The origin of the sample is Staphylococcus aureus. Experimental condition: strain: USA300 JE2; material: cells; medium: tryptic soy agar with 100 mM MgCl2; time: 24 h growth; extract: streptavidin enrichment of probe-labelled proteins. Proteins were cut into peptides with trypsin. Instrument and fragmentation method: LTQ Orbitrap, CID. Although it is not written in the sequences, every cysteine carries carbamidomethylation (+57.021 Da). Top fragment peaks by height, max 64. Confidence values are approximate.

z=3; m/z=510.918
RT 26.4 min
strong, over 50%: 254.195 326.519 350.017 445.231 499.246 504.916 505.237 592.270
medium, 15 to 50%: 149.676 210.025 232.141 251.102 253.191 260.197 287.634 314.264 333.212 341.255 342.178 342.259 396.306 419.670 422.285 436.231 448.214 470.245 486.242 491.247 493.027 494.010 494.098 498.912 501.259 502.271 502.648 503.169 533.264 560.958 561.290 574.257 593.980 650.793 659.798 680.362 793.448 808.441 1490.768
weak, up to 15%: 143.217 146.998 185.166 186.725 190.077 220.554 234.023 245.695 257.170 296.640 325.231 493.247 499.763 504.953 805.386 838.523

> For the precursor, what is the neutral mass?
1529.732 Da, which is the difference m/z − 1.00728 multiplied by 3.

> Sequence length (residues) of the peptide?
14 residues.

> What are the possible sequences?
  VIVHMIDMSGSEGR	0.99

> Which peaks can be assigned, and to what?
505.237: y(5), 504.916: parent-18^3+, 592.270: y(6), 470.245: b(8)^2+, 448.214: y(4), 659.798: y(12)^2+, 574.257: y(6)-18, 808.441: b(7), 287.634: y(6)-18^2+, 419.670: y(8)^2+, 650.793: y(12)-18^2+, 533.264: b(10)-18^2+, 232.141: y(2), 296.640: y(6)^2+, 185.166: a(2)

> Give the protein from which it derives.
GTPase Obg (obg, Q99TK9), residues 239 to 252.

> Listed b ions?
b7 and b8.

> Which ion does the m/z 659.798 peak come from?
That peak, m/z 659.798, is y(12)^2+: the last 12 residues (VHMIDMSGSEGR), charge 2+.